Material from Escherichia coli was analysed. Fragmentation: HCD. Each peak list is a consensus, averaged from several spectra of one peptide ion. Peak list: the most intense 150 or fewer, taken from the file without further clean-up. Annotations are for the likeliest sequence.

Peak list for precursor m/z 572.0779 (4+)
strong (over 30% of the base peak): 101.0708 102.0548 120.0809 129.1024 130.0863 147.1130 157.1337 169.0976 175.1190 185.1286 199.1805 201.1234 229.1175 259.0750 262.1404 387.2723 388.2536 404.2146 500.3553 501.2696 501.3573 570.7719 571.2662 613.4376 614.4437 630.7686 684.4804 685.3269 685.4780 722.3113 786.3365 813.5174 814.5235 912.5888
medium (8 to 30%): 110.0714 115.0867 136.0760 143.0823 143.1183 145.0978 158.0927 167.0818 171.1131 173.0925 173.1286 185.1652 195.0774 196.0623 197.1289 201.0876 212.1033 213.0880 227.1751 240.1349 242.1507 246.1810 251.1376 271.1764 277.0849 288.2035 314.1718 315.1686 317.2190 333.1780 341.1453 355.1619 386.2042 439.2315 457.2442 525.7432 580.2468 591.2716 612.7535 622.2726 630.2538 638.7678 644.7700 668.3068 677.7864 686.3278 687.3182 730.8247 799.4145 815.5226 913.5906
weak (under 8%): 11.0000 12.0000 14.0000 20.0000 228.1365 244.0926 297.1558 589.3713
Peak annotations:
y1 +R: 175.1190
y2 +L: 288.2035
y3 +V: 387.2723
y4 +L: 500.3553
y5 +L: 613.4376
y6 +A: 684.4804
y7 +E: 813.5174
y8 +V: 912.5888
y1-NH3: 158.0927
y2-NH3: 271.1764
internal-GAL: 242.1507
internal-EAL: 314.1718
Q immonium: 101.0708
E immonium: 102.0548
y4 13C: 501.3573
y5 13C: 614.4437
y6 13C: 685.4780
y7 13C: 814.5235
y7 13C2: 815.5226
y8 13C: 913.5906
First choice: TTLLM[Oxidation]ATGQQAGALVEALLVLR
Certainty: 90%
Next best: none
Modified residues: oxidation on M5 | Chemical formula: C100H177N27O31S | Calculated mass: 2284.2825 Da | Share of listed intensity explained: 33% | Bond coverage: 8 of 21 | Source protein: Bifunctional chorismate mutase/prephenate dehydratase (pheA, P0A9J8) | Location: 298-319 | Residues the ladder does not order: T1-L14